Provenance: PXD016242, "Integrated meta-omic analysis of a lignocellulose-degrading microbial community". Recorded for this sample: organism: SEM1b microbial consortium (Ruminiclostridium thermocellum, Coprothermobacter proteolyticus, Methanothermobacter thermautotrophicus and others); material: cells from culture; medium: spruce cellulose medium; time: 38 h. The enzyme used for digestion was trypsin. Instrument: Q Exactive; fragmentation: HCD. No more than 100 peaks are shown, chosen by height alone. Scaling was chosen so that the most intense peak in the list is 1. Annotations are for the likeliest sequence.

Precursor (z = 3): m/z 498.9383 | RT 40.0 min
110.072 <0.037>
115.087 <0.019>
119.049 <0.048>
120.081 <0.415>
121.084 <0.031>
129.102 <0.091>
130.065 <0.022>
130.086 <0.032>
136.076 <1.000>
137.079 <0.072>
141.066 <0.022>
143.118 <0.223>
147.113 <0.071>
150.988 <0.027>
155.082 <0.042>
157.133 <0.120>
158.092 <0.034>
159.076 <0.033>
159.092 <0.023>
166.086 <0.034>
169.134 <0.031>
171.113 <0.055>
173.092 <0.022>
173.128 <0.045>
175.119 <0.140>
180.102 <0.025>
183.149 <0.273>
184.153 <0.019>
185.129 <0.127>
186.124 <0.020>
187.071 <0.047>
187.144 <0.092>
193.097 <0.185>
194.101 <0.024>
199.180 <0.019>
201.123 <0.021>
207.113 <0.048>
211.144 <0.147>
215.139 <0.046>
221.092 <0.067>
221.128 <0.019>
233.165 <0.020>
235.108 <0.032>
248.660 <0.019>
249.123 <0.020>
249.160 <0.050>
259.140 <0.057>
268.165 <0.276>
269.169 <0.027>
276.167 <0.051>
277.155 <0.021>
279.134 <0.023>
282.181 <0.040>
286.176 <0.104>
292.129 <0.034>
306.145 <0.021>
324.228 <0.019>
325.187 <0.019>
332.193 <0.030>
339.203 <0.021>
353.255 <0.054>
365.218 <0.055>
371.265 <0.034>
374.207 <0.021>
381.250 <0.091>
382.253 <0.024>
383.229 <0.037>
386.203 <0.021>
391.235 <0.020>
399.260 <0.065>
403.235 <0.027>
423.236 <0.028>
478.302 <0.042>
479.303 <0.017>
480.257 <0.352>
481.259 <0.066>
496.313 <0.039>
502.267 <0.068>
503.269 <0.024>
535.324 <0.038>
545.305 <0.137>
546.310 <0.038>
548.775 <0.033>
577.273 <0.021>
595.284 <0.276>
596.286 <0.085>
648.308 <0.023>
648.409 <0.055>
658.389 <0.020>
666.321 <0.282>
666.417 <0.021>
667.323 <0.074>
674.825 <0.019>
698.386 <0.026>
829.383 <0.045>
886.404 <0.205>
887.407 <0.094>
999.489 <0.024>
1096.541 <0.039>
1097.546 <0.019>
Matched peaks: 120.081: immonium F | 121.084: immonium F isotope | 136.076: immonium Y | 137.079: immonium Y isotope | 143.118: int. IG-CO | 155.082: int. AT-H2O | 157.133: a2 | 158.092: y1-NH3 | 159.076: int. AD-CO | 171.113: int. IG | 173.092: int. AT | 175.119: y1 | 183.149: int. IP-CO | 184.153: int. IP-CO isotope | 185.129: b2 | 187.071: int. AD | 187.144: int. TI-CO | 193.097: int. GY-CO | 194.101: int. GY-CO isotope | 207.113: int. YA-CO | 211.144: int. IP | 215.139: int. TI | 221.092: int. GY | 221.128: int. FT-CO | 235.108: int. YA | 249.123: int. FT | 259.140: y2-NH3 | 268.165: b3-H2O | 269.169: b3-H2O isotope | 276.167: y2 | 286.176: b3 | 292.129: int. GYA | 306.145: int. GFT | 324.228: int. IPI | 371.265: a4 | 381.250: b4-H2O | 382.253: b4-H2O isotope | 383.229: int. ATIP | 399.260: b4 | 423.236: y3 | 478.302: b5-H2O | 479.303: b5-H2O isotope | 480.257: y4 | 481.259: y4 isotope | 496.313: b5 | 502.267: int. PIGYA | 503.269: int. PIGYA isotope | 548.775: y10(2+) | 577.273: y5-H2O | 595.284: y5 | 596.286: y5 isotope | 648.308: y6-H2O | 648.409: b7-H2O | 666.321: y6 | 666.417: b7 | 667.323: y6 isotope | 829.383: y7 | 886.404: y8 | 887.407: y8 isotope | 999.489: y9 | 1096.541: y10 | 1097.546: y10 isotope
Sequence: IATIPIGYADGFTR, probability 0.99
Chemical formula: C69H107N17O20 | Monoisotopic mass: 1493.7878 Da | Precursor error: +3.5 ppm | Backbone bonds with an ion: 12 of 13 | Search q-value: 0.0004 | From protein: Alanine racemase (SAMN05660923_01007, A0A1H2V3N4) | Position in protein: 282-295 | Taxon: Tepidimicrobium xylanilyticum